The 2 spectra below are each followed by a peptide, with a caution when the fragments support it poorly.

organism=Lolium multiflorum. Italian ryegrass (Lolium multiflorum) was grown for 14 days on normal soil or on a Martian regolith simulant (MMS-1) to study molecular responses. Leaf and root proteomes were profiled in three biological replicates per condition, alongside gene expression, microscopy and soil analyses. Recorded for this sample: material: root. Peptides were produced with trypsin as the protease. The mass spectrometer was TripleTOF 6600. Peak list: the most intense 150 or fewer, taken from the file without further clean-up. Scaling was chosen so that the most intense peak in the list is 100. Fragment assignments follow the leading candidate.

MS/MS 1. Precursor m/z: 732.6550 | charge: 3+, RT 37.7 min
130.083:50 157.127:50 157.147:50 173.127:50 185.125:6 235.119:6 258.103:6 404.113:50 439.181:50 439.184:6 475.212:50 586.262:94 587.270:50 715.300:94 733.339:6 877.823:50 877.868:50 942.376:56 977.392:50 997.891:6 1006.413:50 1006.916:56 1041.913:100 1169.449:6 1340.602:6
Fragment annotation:
ion	m/z
y4	586.262
y5 +E	715.300
y7 +M(+31.99)V	977.392
y13 2+	877.868
y15 2+ +EQ	1006.413
y16 2+ +A	1041.913
b2 +LA	185.125
y1-NH3	130.083
y15-NH3 2+	997.891
a2	157.127
int EQ	258.103
y4 13C	587.270
y15 2+ 13C	1006.916
Interpretation: LAEQAERYEEM(+31.99)VEYM(+15.99)EK
Certainty: 35%
Observed mass: 2194.943 Da

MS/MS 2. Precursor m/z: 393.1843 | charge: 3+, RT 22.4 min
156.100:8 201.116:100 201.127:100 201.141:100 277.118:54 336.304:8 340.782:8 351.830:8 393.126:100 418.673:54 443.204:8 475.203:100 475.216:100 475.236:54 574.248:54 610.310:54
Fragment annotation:
ion	m/z
y3 +HM(+31.99)R	475.203
y6 2+ +M(+15.99)VD	418.673
y7 2+ +I	475.216
a2	201.127
Interpretation: DIIM(+15.99)VDHM(+31.99)R
Certainty: 40%
Observed mass: 1176.531 Da